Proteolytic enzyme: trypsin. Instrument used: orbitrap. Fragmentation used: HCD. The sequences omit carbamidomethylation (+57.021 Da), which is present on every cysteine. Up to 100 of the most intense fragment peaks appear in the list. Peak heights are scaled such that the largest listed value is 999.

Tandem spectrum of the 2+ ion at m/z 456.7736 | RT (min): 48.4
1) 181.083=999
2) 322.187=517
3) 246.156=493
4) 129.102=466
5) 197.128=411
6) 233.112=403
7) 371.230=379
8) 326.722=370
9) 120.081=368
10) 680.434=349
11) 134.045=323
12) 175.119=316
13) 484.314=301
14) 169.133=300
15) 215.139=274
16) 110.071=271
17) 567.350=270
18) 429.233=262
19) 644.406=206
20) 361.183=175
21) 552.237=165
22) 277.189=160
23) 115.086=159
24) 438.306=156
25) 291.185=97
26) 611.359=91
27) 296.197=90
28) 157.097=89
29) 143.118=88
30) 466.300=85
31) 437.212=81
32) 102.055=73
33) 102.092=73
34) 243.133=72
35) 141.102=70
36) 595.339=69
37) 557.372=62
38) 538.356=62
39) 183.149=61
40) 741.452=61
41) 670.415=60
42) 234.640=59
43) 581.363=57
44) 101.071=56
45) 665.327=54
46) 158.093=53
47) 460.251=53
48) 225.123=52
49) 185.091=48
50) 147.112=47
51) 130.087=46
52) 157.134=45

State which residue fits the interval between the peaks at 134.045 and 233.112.
Difference 99.067, in line with valine (V) (residue mass 99.068).

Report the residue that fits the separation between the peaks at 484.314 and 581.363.
The gap is 97.049, which matches proline (P), residue mass 97.053.

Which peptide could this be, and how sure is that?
{"IEKLPVVD": 0.98}

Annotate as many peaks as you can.
102.055: E immonium, 134.045: y1, 215.139: a2, 225.123: b2-H2O, 233.112: y2, 243.133: b2, 291.185: b5^2, 296.197: internal PVV, 371.230: b3, 429.233: y4, 438.306: internal KLPV, 466.300: b4-H2O, 484.314: b4, 581.363: b5, 670.415: y6, 680.434: b6

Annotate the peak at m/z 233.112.
The ion y2 gives the peak at m/z 233.112; it corresponds to the last 2 residues (VD), charge 1+.

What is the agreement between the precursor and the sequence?
The computed m/z is 456.7737; the error is therefore -0.1 ppm.